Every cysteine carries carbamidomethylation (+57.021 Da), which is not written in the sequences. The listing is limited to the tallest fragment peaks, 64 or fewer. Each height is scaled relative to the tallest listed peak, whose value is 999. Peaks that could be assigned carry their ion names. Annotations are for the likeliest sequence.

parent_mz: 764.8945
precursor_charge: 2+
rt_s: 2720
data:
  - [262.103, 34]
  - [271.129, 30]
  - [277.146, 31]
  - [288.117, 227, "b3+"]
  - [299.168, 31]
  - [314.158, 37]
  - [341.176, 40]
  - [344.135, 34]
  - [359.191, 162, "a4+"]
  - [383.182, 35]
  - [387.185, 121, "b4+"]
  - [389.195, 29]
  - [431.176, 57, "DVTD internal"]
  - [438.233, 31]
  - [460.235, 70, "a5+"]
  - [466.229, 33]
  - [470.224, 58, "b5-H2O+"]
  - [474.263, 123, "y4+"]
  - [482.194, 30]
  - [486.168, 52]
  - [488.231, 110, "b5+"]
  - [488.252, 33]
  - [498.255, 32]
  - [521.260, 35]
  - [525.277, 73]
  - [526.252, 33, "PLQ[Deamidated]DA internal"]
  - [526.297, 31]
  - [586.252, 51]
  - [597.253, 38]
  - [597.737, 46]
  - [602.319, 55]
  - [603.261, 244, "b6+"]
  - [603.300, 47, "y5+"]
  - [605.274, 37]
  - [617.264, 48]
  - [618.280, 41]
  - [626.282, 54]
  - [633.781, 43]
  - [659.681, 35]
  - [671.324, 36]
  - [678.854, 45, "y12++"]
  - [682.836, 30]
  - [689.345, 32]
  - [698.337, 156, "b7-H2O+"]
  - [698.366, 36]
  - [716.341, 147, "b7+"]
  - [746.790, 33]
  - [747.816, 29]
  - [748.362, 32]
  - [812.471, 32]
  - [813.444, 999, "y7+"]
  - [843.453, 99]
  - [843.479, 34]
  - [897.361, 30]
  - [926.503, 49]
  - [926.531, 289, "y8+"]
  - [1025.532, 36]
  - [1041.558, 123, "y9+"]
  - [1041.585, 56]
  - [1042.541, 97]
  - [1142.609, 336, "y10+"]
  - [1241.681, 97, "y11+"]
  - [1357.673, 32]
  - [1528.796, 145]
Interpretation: TADVTDLPLQ[Deamidated]DALR
Estimated confidence: 0.95
PTMs: deamidation on Q10
Formula: C65H109N17O25
Calculated mass: 1527.7781 Da
Bonds covered: 8 of 13
Species: Caulobacter vibrioides
Order taken from the database: T1-A2, P8-L9, D11-R14

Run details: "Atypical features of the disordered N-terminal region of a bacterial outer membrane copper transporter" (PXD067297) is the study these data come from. Sample source (organism): Caulobacter vibrioides NA1000. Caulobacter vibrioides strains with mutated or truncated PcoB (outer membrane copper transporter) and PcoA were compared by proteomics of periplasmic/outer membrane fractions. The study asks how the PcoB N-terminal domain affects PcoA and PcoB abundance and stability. Conditions of this sample: strain: NA1000; medium: PYE. Protein cleavage by trypsin. The instrument used was timsTOF Pro.